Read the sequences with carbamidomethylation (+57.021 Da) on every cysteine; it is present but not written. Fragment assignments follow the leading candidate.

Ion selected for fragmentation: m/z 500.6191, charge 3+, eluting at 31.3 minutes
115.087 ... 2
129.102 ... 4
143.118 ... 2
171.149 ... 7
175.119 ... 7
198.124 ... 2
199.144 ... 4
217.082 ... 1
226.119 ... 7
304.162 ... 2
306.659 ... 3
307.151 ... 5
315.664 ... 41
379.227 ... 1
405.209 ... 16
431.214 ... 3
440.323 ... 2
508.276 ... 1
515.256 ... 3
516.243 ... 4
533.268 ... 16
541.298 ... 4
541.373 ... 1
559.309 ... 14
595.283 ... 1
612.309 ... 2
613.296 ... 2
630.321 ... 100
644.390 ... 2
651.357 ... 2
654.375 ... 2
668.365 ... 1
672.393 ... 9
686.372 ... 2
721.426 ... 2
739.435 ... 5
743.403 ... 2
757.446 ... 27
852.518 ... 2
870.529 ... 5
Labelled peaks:
- y1 +R, 175.119
- y2 +E, 304.162
- y3 +T, 405.209
- y4 +Q, 533.268
- y5 +P, 630.321
- y5++, 315.664
- y6 +I, 743.403
- y11++, 651.357
- b2 +VV, 199.144
- b4 +KI, 440.323
- b5 +T, 541.373
- b7 +SE, 757.446
- b7++, 379.227
- b8 +I, 870.529
- y4-H2O, 515.256
- y4-NH3, 516.243
- y5-H2O, 612.309
- y5-NH3, 613.296
- y5-H2O++, 306.659
- y5-NH3++, 307.151
- b7-H2O, 739.435
- b8-H2O, 852.518
- a2, 171.149
- int(PQ-CO), 198.124
- int(SE), 217.082
- int(PQ), 226.119
- int(ITSE), 431.214
Best hit: VVKITSEIPQTER 99%
Mods: none
Monoisotopic mass: 1498.8355 Da
Intensity explained: 86%

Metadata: Sample species: Homo sapiens. Proteolytic enzyme: trypsin. How were the ions fragmented? By HCD.